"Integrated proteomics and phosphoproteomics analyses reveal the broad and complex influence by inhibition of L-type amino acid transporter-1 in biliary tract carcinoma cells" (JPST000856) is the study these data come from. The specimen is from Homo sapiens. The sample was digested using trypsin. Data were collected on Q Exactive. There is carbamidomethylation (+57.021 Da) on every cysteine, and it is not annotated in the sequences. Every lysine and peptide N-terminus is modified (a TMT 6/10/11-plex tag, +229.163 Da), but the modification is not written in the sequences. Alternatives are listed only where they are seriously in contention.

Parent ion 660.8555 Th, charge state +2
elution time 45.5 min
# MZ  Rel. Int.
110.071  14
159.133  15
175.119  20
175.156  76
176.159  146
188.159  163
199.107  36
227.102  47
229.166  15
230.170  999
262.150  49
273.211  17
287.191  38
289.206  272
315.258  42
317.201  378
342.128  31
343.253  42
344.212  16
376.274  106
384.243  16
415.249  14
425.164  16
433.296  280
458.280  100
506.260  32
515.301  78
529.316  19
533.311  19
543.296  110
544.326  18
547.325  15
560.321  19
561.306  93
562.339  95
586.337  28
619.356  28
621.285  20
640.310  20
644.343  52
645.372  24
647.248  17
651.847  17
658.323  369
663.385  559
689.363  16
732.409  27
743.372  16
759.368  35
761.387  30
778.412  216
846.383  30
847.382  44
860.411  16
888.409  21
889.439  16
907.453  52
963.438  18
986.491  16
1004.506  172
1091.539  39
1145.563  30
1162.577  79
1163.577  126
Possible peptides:
  SPEN(deam)TEGK, 0.99
Chemical formula: C50[13C]8H95N11[15N]2O21
Error: -0.8 ppm
Intensity explained: 72%
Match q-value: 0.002
Protein match: High mobility group nucleosome-binding domain-containing protein 3 (HMGN3, Q15651)
Residues: 6-13
Organism: Homo sapiens
Measured neutral mass: 1319.696 Da
Order not fixed by the main ion series: none
Peak assignments: whole tag at 230.17, y4 at 663.39, b1 at 317.20, b4 at 658.32, y2 at 433.30, a1 at 289.21, y5 at 778.41, y7 at 1004.51, b3 at 543.30, y1 at 376.27, y3 at 562.34, a3 at 515.30, y6 at 907.45, internal PE at 227.10, internal PE-CO at 199.11, b5 at 759.37, internal PEN(deam) at 342.13, y5-NH3 at 761.39, y4-H2O at 645.37, b6 at 888.41, b4-H2O at 640.31, y3-H2O at 544.33, p-H2O 2+ at 651.85, y7-H2O at 986.49, y6-H2O at 889.44